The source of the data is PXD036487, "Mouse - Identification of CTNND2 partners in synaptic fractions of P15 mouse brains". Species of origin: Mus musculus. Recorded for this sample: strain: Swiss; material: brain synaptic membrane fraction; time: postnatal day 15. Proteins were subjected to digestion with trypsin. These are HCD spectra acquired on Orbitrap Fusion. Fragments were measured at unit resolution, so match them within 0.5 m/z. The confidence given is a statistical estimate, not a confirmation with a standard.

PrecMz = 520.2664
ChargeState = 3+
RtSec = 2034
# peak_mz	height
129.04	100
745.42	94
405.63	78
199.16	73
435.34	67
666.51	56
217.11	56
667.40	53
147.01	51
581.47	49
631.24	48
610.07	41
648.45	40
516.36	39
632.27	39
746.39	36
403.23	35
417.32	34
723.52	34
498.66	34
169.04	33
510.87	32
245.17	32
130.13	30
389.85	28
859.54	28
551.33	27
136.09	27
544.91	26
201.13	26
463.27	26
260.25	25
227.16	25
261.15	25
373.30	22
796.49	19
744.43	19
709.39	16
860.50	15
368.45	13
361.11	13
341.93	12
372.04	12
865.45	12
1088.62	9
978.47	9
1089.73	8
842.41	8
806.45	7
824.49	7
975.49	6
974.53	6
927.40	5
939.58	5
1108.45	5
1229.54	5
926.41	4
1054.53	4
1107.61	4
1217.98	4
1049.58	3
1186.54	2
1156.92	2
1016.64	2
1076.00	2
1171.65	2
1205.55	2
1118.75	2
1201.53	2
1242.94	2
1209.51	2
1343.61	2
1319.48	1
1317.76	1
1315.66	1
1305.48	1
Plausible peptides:
* ILDENDNPPRFTK, near certain, 99%
Modifications: none; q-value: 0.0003; Source protein: Protocadherin 17 (Pcdh17, Q5HZI5); Residues: 460-472; Protein's organism: Mus musculus; Neutral mass: 1557.777 Da; Stretches of unproven order: D3-E4, R10-T12
Peak labels: 129.04 = y1-H2O+, 147.01 = y1+, 199.16 = a2+, 227.16 = b2+, 341.93 = b6-H2O++ or b3+, 373.30 = y6++, 544.91 = y9++, 551.33 = y4+, 648.45 = y5+, 666.51 = y11++, 723.52 = y12++, 745.42 = y6+, 746.39 = y6+ M+1, 842.41 = y7-NH3+, 859.54 = y7+, 860.50 = y7+ M+1, 974.53 = y8+, 1088.62 = y9+